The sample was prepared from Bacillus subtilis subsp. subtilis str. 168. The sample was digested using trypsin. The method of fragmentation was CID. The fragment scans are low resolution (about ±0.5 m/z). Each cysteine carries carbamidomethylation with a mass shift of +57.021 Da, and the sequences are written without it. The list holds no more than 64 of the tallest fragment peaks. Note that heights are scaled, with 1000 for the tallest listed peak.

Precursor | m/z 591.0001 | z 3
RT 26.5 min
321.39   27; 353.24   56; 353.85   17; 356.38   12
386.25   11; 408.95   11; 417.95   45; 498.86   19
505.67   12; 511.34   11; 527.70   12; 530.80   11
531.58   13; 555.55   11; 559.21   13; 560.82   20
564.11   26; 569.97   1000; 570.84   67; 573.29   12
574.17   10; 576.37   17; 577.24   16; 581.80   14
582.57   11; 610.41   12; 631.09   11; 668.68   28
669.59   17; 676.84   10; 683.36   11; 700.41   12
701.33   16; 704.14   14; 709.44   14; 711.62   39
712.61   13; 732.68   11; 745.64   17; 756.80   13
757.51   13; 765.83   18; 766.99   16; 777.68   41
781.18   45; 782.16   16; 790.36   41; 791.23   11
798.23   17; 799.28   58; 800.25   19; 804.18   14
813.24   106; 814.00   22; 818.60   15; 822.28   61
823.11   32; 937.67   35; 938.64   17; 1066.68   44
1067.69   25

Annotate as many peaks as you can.
y6^2+ = 353.24, y7^2+ +E = 417.95, y14^2+ = 822.28, b7 = 711.62, b9 +PE = 937.67, b10 +E = 1066.68, b12^2+ +LR = 668.68, b14^2+ +AM[Oxidation] = 777.68, b15^2+ or y14-H2O^2+ = 813.24, b7 isotope = 712.61, b9 isotope = 938.64, b10 isotope = 1067.69

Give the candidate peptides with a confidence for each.
1. AGLIRVTPEELRAM[Oxidation]AK (confidence 99%)

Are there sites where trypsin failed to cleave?
2 missed: after R5 and R12.

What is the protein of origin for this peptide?
Protein YukE (yukE, C0SP85), residues 2 to 17.

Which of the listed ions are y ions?
y6, y7 and y14.

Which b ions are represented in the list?
b7, b9, b10, b12 and b14.